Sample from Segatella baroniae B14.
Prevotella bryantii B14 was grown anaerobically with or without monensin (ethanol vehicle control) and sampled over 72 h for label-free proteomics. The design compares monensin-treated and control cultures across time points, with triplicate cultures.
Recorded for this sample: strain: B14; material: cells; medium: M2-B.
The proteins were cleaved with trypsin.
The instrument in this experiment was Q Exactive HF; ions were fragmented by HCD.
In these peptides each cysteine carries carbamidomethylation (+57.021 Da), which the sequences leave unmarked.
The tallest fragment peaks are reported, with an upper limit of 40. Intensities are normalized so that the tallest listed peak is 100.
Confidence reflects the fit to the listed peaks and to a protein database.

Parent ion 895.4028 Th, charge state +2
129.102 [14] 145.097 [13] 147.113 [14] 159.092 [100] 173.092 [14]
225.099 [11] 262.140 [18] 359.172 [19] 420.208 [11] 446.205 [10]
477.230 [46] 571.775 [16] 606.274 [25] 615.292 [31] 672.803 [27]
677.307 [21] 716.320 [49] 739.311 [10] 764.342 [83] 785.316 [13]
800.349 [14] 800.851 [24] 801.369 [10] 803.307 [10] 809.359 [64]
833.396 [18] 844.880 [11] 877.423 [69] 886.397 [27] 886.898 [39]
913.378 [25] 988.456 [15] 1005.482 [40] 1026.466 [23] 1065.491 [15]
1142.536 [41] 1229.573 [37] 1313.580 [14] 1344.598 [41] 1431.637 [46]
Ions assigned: {"y1": 147.113, "y2": 262.140, "y4": 420.208, "y5": 477.230, "y6": 606.274, "y7": 677.307, "y8": 764.342, "y9": 877.423, "y10": 1005.482, "y11": 1142.536, "y11(2+)": 571.775, "y12": 1229.573, "y12(2+)": 615.292, "y13": 1344.598, "y13(2+)": 672.803, "y14": 1431.637, "y14(2+)": 716.320, "y15(2+)": 809.359, "y16(2+)": 844.880, "b2": 173.092, "b3": 359.172, "b4": 446.205, "b7": 785.316, "b8": 913.378, "b9": 1026.466, "b12": 1313.580, "y1-H2O": 129.102, "y10-NH3": 988.456, "y15-H2O(2+)": 800.349, "y15-NH3(2+)": 800.851, "a2": 145.097, "parent-H2O(2+)": 886.397, "parent-NH3(2+)": 886.898, "internal SH": 225.099, "imm(W)": 159.092}
Likeliest peptide: TAWSN(deam)SHQISAEGGTDK - almost certain
Calculated monoisotopic mass: 1788.7915 Da
Intensity explained: 94%
Organism: Segatella baroniae
Order not shown by the fragments: G14-T15